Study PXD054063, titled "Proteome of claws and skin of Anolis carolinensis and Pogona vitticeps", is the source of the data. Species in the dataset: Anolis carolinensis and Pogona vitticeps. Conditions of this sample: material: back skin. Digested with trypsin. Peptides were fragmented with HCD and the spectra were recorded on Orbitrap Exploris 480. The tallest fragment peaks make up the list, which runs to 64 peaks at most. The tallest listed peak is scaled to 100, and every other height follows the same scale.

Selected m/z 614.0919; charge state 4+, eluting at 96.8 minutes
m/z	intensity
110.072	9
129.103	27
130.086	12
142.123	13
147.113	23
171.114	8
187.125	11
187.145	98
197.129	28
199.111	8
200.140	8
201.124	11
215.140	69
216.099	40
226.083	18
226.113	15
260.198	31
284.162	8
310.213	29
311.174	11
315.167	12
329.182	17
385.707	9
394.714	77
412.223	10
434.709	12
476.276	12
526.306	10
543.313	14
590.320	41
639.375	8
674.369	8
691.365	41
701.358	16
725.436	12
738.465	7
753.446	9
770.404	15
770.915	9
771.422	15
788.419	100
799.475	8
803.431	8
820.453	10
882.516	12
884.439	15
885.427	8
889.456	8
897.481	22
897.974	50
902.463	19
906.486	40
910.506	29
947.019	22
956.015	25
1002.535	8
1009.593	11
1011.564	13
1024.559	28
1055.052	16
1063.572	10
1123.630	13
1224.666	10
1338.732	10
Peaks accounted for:
y1: 147.113
y2: 260.198
y4: 476.276
y5: 590.320
y6: 691.365
y7: 788.419
y7^2: 394.714
y8: 902.463
y15^2: 820.453
y17^2: 906.486
y18^2: 956.015
y20^2: 1063.572
b2: 215.140
b5: 543.313
y1-H2O: 129.103
y1-NH3: 130.086
y7-H2O: 770.404
y7-H2O^2: 385.707
y8-H2O: 884.439
y8-NH3: 885.427
y17-H2O^2: 897.481
y17-NH3^2: 897.974
y18-H2O^2: 947.019
y20-NH3^2: 1055.052
b2-H2O: 197.129
b3-H2O: 310.213
b20-NH3^2: 1024.559
a2: 187.145
internal LG: 171.114
internal PT: 199.111
internal LS: 201.124
internal SQ: 216.099
internal LSQ-H2O: 311.174
internal SQV: 315.167
internal LSQ: 329.182
Candidates, best first:
1. ITLSQVGDVIRALGQNPTNSEIK (confidence 0.99)
Precursor error: +4.0 ppm; Backbone bonds with an ion: 12 of 22; Taxon: Pogona vitticeps; Measured neutral mass: 2452.338 Da